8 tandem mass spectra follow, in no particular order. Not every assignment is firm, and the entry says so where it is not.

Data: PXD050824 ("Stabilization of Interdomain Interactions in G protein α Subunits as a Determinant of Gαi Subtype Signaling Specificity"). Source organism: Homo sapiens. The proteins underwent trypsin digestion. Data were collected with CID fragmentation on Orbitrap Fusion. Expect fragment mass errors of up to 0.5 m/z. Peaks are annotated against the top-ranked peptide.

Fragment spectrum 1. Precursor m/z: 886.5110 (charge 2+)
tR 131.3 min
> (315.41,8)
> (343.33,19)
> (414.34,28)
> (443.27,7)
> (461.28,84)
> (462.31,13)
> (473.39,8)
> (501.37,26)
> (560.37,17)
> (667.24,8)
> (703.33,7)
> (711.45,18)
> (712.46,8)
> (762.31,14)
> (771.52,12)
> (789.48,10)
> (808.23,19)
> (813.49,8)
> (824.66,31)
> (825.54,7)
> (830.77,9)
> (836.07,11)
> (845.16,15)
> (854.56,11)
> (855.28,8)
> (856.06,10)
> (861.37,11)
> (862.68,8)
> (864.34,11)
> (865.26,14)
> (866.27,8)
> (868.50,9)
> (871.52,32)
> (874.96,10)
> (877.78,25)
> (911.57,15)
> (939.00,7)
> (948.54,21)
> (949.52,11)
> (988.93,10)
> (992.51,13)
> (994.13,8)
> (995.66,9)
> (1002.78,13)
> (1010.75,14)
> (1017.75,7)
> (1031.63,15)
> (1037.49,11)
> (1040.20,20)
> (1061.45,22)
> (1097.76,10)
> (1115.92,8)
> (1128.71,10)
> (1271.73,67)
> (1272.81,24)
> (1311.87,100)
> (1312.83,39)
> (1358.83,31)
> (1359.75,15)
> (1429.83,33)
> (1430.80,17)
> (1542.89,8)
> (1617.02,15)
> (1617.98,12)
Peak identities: [(461.28, "y4"), (762.31, "y7 +SVD"), (861.37, "y8 +V"), (948.54, "y9 +S"), (1271.73, "y12 +PLL"), (1358.83, "y13 +S"), (1429.83, "y14 +A"), (343.33, "b1 +[TMT6plex]-L"), (414.34, "b2 +A"), (501.37, "b3 +S"), (711.45, "b5 +PL"), (824.66, "b6 +L"), (911.57, "b7 +S"), (1010.75, "b8 +V"), (1097.76, "b9 +S"), (1311.87, "b11 +VD"), (443.27, "y4-H2O"), (315.41, "a1"), (473.39, "a3"), (877.78, "parent-H2O^2+"), (462.31, "y4 isotope"), (712.46, "b5 isotope"), (825.54, "b6 isotope"), (949.52, "y9 isotope"), (1272.81, "y12 isotope"), (1312.83, "b11 isotope"), (1359.75, "y13 isotope"), (1430.80, "y14 isotope")]
Rank 1: [TMT6plex]-LASPLLSVSVDGTQR (confidence 99%)
Error: +1.8 ppm | Intensity explained: 62% | Source protein: Propionyl-CoA carboxylase alpha chain, mitochondrial (PCCA, P05165) | Organism: Homo sapiens | Neutral mass: 1771.007 Da | Termini: one end was not made by the enzyme

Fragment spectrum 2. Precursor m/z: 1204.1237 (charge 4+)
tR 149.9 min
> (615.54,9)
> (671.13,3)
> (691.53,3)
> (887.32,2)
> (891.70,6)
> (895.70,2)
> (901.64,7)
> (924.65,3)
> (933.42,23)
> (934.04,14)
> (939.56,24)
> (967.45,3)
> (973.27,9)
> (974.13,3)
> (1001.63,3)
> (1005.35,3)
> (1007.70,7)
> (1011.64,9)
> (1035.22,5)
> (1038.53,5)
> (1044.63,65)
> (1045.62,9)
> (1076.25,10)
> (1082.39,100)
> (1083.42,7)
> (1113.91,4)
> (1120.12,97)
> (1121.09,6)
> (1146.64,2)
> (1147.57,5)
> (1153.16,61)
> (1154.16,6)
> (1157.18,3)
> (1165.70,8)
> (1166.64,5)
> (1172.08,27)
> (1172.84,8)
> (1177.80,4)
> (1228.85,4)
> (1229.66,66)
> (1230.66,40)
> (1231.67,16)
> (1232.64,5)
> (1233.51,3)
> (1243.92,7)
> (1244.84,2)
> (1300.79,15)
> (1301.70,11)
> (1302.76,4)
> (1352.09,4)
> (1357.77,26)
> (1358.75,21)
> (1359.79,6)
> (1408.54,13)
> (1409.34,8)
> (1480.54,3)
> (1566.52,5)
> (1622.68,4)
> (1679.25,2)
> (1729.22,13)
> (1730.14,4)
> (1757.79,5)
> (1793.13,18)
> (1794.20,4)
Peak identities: [(691.53, "y4"), (1001.63, "y6 +YM[Oxidation]"), (1229.66, "y8 +PM"), (1300.79, "y9 +A"), (1357.77, "y10 +G"), (934.04, "y21^3+"), (1243.92, "b19^2+"), (1352.09, "b21^2+ +DT"), (1408.54, "b22^2+ +I"), (1622.68, "b26^2+"), (1679.25, "b27^2+ +L"), (933.42, "b7-NH3"), (615.54, "y8^2+ or a4"), (1230.66, "y8 isotope"), (1301.70, "y9 isotope"), (1358.75, "y10 isotope")]
Rank 1: [TMT6plex]-GDQIGSYFGSVLC[Carbamidomethyl]SVDVDK[TMT6plex]DTITDVLLVGAPMYM[Oxidation]SDLK[TMT6plex] selected as M+1 (confidence 50%); [TMT6plex]-GDQ[Deamidated]IGSYFGSVLC[Carbamidomethyl]SVDVDK[TMT6plex]DTITDVLLVGAPMYM[Oxidation]SDLK[TMT6plex] (confidence 20%); [TMT6plex]-GDQIGSYFGSVLC[Carbamidomethyl]SVDVDK[TMT6plex]DTITDVLLVGAPM[Oxidation]YMSDLK[TMT6plex] selected as M+1 (confidence 15%)
Source protein: Integrin alpha-2 (ITGA2, P17301) | Organism: Homo sapiens | Neutral mass: 4812.466 Da (M+1 peak)

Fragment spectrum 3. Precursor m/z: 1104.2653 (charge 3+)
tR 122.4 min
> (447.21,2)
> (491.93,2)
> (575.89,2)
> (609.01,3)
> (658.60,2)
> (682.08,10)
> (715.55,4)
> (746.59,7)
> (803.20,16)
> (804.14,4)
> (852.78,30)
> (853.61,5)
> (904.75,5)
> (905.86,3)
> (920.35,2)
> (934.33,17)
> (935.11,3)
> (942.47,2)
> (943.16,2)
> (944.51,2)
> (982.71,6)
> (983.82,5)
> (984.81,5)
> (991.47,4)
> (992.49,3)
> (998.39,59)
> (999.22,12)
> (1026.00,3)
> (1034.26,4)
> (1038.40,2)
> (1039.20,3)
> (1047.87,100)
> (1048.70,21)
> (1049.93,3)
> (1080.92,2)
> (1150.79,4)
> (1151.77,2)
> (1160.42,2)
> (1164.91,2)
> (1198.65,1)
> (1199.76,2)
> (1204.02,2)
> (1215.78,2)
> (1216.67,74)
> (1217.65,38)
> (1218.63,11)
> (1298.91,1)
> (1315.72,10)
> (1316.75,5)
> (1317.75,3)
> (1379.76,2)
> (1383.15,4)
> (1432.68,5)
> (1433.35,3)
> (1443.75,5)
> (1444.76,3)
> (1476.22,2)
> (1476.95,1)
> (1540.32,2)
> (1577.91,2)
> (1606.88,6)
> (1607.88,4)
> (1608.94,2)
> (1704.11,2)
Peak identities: [(991.47, "y10"), (1216.67, "y12 +PQ"), (609.01, "y12^2+"), (1315.72, "y13 +V"), (715.55, "b3 +[TMT6plex]-AGK[TMT6plex]"), (982.71, "b6 +PGL"), (491.93, "b6^2+"), (1150.79, "b8 +PA"), (575.89, "b8^2+"), (682.08, "b10^2+ +PD"), (746.59, "b11^2+ +E"), (803.20, "b12^2+ +L"), (1704.11, "b13 +V"), (852.78, "b13^2+"), (934.33, "b14^2+ +Y"), (1047.87, "b16^2+ +Q[Deamidated]V"), (1540.32, "b26^2+"), (1039.20, "b16-H2O^2+"), (998.39, "b15^2+ or y27-H2O^3+"), (992.49, "y10 isotope"), (1217.65, "y12 isotope"), (1316.75, "y13 isotope")]
Rank 1: [TMT6plex]-AGK[TMT6plex]PGLPAPDELVYQ[Deamidated]VPQSTQEVSGAGR (confidence 55%); [TMT6plex]-AGK[TMT6plex]PGLPAPDELVYQVPQSTQEVSGAGR selected as M+1 (confidence 25%); [TMT6plex]-AGK[TMT6plex]PGLPAPDELVYQVPQSTQ[Deamidated]EVSGAGR (confidence 5%); [TMT6plex]-AGK[TMT6plex]PGLPAPDELVYQVPQ[Deamidated]STQEVSGAGR (confidence 5%)
Source protein: Discoidin, CUB and LCCL domain-containing protein 2 (DCBLD2, Q96PD2) | Organism: Homo sapiens | Neutral mass: 3309.774 Da

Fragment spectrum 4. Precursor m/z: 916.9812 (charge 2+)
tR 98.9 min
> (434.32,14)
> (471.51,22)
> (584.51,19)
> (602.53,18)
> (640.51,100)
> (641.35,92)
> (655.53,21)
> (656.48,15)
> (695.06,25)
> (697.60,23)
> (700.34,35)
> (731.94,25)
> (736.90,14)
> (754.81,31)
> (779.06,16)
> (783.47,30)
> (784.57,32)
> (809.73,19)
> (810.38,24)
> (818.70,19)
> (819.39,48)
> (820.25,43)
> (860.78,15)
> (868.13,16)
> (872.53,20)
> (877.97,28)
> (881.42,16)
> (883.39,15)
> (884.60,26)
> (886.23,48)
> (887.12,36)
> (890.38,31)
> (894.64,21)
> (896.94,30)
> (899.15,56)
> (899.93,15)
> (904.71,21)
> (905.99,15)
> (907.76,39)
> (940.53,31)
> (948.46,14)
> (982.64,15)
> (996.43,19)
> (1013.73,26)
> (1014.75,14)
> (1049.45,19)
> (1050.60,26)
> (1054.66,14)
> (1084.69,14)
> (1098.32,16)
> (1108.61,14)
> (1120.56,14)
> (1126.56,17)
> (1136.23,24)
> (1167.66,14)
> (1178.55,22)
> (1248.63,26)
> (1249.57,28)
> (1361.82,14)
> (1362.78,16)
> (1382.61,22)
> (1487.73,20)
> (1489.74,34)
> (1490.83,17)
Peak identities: [(819.39, "y7"), (948.46, "y8 +E"), (1049.45, "y9 +T"), (1248.63, "y11 +AQ"), (1361.82, "y12 +L"), (1489.74, "y13 +Q"), (584.51, "b3 +[TMT6plex]-LQL"), (655.53, "b4 +A"), (783.47, "b5 +Q"), (884.60, "b6 +T"), (1013.73, "b7 +E"), (1084.69, "b8 +A"), (1487.73, "b11 +C[Carbamidomethyl]QD"), (907.76, "parent-H2O^2+"), (1014.75, "b7 isotope"), (1490.83, "y13 isotope")]
Rank 1: [TMT6plex]-LQLAQTEAC[Carbamidomethyl]QDVAR selected as M+1 (confidence 99%)
Intensity explained: 24% | Source protein: Consortin (CNST, Q6PJW8) | Organism: Homo sapiens | Neutral mass: 1831.948 Da (M+1 peak)

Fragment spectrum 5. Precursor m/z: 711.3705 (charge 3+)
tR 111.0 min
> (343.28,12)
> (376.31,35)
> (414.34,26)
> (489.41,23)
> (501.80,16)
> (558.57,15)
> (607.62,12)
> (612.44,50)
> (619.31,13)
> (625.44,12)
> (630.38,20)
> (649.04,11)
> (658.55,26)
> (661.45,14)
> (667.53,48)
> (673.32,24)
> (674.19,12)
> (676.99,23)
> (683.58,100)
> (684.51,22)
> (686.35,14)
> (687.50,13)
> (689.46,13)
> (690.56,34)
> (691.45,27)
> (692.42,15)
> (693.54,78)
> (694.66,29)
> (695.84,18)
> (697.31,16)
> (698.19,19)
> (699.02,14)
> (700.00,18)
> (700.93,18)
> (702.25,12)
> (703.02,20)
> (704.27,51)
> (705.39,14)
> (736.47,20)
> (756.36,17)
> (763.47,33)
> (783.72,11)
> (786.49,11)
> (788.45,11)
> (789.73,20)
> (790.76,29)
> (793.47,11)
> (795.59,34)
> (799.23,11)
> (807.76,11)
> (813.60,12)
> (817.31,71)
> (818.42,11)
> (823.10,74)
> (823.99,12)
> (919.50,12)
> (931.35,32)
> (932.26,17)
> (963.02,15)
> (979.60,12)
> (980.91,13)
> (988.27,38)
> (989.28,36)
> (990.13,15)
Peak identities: [(704.27, "y6"), (817.31, "y7 +L"), (931.35, "y8 +N"), (658.55, "b11^2+"), (763.47, "b13^2+ +LP"), (979.60, "b17^2+"), (756.36, "a6"), (705.39, "y6 isotope"), (818.42, "y7 isotope"), (932.26, "y8 isotope")]
Rank 1: [TMT6plex]-TPTTPGFAAQNLPN[Deamidated]GYPR (confidence 60%)
Neutral mass: 2131.090 Da

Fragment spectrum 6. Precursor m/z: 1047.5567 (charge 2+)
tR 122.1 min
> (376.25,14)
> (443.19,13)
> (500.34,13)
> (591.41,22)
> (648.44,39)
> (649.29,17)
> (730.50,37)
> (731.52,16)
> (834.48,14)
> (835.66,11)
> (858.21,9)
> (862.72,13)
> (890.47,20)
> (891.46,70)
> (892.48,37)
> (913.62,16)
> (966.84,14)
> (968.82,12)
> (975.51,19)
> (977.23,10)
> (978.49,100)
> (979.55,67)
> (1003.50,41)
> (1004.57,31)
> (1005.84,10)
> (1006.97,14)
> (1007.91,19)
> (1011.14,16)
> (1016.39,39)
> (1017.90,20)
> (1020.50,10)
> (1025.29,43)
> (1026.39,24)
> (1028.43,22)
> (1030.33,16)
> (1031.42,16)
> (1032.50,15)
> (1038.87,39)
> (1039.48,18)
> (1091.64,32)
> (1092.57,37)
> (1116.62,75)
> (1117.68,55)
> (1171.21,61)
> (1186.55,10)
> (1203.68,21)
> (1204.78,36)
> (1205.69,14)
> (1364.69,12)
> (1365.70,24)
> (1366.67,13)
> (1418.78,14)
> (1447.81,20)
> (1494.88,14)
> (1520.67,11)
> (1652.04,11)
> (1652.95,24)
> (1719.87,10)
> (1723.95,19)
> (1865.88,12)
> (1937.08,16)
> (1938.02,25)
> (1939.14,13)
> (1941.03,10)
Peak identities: [(376.25, "y1 +K[TMT6plex]"), (591.41, "y3 +NT"), (648.44, "y4 +G"), (834.48, "y5 +W"), (891.46, "y6 +G"), (978.49, "y7 +S"), (1091.64, "y8 +I"), (1204.78, "y9 +L"), (1364.69, "y10 +C[Carbamidomethyl]"), (443.19, "b3 +[TMT6plex]-AAA"), (500.34, "b4 +G"), (730.50, "b6 +TE"), (890.47, "b7 +C[Carbamidomethyl]"), (1003.50, "b8 +L"), (1116.62, "b9 +I"), (1203.68, "b10 +S"), (975.51, "a8"), (1418.78, "a12"), (1038.87, "parent-H2O^2+"), (649.29, "y4 isotope"), (731.52, "b6 isotope"), (892.48, "y6 isotope"), (979.55, "y7 isotope"), (1004.57, "b8 isotope"), (1117.68, "b9 isotope"), (1205.69, "y9 isotope")]
Rank 1: [TMT6plex]-AAAGTEC[Carbamidomethyl]LISGWGNTK[TMT6plex] (confidence 99%)
Error: +0.3 ppm | Intensity explained: 55% | Source protein: Trypsin (P00761) | Organism: Sus scrofa | Neutral mass: 2093.099 Da | Termini: one end was not made by the enzyme

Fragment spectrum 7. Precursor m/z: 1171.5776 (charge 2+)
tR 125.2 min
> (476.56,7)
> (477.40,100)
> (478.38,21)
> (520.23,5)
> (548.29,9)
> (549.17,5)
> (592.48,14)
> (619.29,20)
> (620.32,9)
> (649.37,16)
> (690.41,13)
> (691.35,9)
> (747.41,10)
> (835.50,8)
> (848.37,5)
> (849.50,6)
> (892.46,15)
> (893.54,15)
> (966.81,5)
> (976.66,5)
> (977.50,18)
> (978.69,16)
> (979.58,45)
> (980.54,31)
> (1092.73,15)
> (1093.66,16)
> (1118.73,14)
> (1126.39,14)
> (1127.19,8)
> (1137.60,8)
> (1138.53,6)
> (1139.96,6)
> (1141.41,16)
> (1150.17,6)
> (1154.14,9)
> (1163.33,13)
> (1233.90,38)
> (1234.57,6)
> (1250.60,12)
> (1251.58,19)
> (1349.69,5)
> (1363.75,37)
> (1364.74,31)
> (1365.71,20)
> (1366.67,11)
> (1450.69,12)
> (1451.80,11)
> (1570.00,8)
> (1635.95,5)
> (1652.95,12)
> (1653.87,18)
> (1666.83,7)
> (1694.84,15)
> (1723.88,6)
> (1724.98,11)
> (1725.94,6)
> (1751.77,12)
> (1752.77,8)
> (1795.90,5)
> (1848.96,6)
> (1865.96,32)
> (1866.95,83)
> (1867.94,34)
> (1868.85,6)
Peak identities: [(477.40, "y2 +TK[TMT6plex]"), (592.48, "y3 +N[Deamidated]"), (649.37, "y4 +G"), (835.50, "y5 +W"), (892.46, "y6 +G"), (979.58, "y7 +S"), (1092.73, "y8 +I"), (1652.95, "y13"), (1723.88, "y14 +A"), (1865.96, "y16 +AA"), (548.29, "b3 +[TMT6plex]-SC[Carbamidomethyl]A"), (619.29, "b4 +A"), (690.41, "b5 +A"), (747.41, "b6 +G"), (848.37, "b7 +T"), (977.50, "b8 +E"), (1137.60, "b9 +C[Carbamidomethyl]"), (1250.60, "b10 +L"), (1363.75, "b11 +I"), (1450.69, "b12 +S"), (1635.95, "y13-NH3"), (520.23, "a3"), (478.38, "y2 isotope"), (620.32, "b4 isotope"), (980.54, "y7 isotope"), (1138.53, "b9 isotope"), (1364.74, "b11 isotope"), (1451.80, "b12 isotope")]
Rank 1: [TMT6plex]-SC[Carbamidomethyl]AAAGTEC[Carbamidomethyl]LISGWGN[Deamidated]TK[TMT6plex] (confidence 95%)
Error: -1.8 ppm | Intensity explained: 52% | Source protein: Trypsin (P00761) | Organism: Sus scrofa | Neutral mass: 2341.141 Da

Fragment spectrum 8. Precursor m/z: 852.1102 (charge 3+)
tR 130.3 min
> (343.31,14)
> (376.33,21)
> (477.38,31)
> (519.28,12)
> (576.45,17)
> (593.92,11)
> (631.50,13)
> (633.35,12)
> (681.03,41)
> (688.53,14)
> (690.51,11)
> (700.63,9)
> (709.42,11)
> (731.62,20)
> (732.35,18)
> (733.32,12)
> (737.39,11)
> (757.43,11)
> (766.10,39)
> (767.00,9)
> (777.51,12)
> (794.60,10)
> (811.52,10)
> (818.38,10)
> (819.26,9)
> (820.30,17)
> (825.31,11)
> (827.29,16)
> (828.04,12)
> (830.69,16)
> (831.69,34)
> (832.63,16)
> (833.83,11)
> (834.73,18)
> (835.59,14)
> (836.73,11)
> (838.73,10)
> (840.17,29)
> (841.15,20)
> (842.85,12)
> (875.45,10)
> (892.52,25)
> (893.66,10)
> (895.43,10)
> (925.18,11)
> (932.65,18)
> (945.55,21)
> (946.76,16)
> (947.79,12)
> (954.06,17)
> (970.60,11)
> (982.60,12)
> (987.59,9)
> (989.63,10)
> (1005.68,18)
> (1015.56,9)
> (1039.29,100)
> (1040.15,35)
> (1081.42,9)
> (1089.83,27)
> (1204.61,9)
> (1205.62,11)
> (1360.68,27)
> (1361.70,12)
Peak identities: [(376.33, "y1 +K[TMT6plex]"), (477.38, "y2 +T"), (576.45, "y3 +V"), (690.51, "y4 +N"), (777.51, "y5 +S"), (892.52, "y6 +D"), (1005.68, "y7 +L"), (1205.62, "y9 +SL"), (945.55, "b6"), (1204.61, "b9 +TSA"), (631.50, "b10^2+ +G"), (831.69, "b14^2+"), (932.65, "b16^2+ +DS"), (989.63, "b17^2+ +N"), (1039.29, "b18^2+ +V"), (1089.83, "b19^2+ +T"), (987.59, "y7-H2O"), (709.42, "b12-H2O^2+"), (766.10, "b13-H2O^2+"), (893.66, "y6 isotope")]
Rank 1: [TMT6plex]-C[Carbamidomethyl]DPETITSAGSSLLDSNVTK[TMT6plex] selected as M+1 (confidence 99%)
Intensity explained: 41% | Source protein: Actin remodeling regulator NHS (NHS, Q6T4R5) | Organism: Homo sapiens | Neutral mass: 2553.309 Da (M+1 peak)